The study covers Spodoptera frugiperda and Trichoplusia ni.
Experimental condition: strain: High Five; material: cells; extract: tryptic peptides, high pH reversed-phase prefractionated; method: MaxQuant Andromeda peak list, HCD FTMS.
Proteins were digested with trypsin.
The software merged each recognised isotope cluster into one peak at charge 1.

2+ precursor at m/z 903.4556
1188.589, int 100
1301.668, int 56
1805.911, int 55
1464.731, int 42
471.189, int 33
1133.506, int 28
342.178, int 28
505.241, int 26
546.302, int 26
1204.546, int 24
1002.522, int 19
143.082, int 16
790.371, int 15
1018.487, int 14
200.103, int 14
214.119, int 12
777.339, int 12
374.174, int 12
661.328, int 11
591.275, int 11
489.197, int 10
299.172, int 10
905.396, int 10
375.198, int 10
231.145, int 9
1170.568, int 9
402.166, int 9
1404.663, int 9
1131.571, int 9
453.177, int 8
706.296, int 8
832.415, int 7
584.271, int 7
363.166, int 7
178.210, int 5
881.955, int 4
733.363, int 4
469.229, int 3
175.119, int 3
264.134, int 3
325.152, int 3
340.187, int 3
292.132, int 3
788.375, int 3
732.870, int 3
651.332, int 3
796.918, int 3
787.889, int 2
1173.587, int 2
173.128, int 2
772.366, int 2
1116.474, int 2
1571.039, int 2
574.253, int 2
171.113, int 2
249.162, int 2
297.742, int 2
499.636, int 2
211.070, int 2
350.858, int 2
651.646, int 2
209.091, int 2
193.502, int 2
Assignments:
b(1)	143.082
internal LG	171.113
internal AQ	200.103
b(2)	214.119
internal QY-28	264.134
internal QY	292.132
b(3)-17	325.152
b(3)	342.178
internal AQY	363.166
b(4)	505.241
y(4)	546.302
y(11)^2+	651.332
y(5)	661.328
y(12)^2+	732.870
y(6)-18	772.366
y(13)-18^2+	787.889
y(6)	790.371
y(14)^2+	832.415
y(8)	1002.522
y(9)	1131.571
y(10)-18	1170.568
y(10)	1188.589
y(11)	1301.668
y(12)	1464.731
prec	1805.911
Putative peptide: [+43.0058]-VAQYLGEVLEDQRDK
Chance of being right: 0.85
Modified residues: carbamylation on the N-terminus | Formula: C77H124N22O28 | Calculated monoisotopic mass: 1804.8955 Da | Mass error: +0.6 ppm | Explained intensity: 63% | Bonds covered: 10 of 14 | Precursor neutral mass: 1804.897 Da | Residues the ladder does not order: V8-L9, Q12-K15